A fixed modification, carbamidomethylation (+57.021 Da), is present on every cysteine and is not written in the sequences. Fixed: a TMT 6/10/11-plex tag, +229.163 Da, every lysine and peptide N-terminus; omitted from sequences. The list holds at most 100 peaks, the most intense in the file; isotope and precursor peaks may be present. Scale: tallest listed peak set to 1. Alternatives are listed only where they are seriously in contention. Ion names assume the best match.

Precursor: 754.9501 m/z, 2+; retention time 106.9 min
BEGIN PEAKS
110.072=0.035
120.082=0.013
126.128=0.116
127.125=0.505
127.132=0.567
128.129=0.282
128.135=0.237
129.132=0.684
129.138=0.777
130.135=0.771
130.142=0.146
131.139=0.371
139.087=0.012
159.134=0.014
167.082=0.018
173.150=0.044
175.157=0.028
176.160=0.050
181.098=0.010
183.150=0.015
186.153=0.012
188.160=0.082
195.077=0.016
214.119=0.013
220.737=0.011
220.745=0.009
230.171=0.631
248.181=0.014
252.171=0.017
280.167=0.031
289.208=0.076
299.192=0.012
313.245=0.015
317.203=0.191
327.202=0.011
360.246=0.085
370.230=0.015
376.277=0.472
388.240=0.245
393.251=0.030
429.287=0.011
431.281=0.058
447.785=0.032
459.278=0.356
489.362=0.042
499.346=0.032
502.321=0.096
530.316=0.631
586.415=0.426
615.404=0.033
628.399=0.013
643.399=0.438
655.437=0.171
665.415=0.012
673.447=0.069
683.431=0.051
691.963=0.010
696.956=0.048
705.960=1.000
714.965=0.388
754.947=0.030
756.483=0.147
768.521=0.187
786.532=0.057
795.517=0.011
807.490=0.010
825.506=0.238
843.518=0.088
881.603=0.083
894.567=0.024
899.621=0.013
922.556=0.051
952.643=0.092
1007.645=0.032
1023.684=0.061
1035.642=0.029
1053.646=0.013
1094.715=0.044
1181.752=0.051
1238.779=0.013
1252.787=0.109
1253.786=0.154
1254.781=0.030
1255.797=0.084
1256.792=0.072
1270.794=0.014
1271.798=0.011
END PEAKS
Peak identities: 126.13 tag reporter; 127.13 tag reporter; 127.13 tag reporter; 128.13 tag reporter; 128.14 tag reporter; 129.13 tag reporter; 129.14 tag reporter; 130.14 tag reporter; 130.14 tag reporter; 131.14 tag reporter; 214.12 int AAA; 230.17 intact tag; 289.21 a1; 317.20 b1; 327.20 int AAAL; 360.25 a2; 370.23 b2-H2O; 376.28 y1; 388.24 b2; 431.28 a3; 459.28 b3; 489.36 y2; 502.32 a4; 530.32 b4; 586.42 y3; 615.40 a5; 643.40 b5; 655.44 y4-H3PO4; 705.96 parent-H3PO4 2+; 754.95 parent 2+; 768.52 y5-H3PO4; 825.51 b7-H3PO4; 881.60 y6-H3PO4; 922.56 b8-H3PO4; 952.64 y7-H3PO4; 1023.68 y8-H3PO4; 1035.64 b9-H3PO4; 1094.72 y9-H3PO4
Candidates, best first:
- SAAALLS[+79.9663]PIK, probability 99%
Modifications: phosphorylation on S7; Chemical formula: C60[13C]8H120N13[15N]2O20P; Intensity explained: 83%; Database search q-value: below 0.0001; From protein: 480-kDa ankyrinG (Ank3, W6PPR4); Position in protein: 1847-1856; Residues the ladder does not order: L6-S7

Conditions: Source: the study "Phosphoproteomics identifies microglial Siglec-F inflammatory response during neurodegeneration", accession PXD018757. Sample from Mus musculus. The sample: method: TMT labelled, phosphopeptide enrichment, LC-MS/MS. Peptides were produced with trypsin as the protease. Ions fragmented via HCD.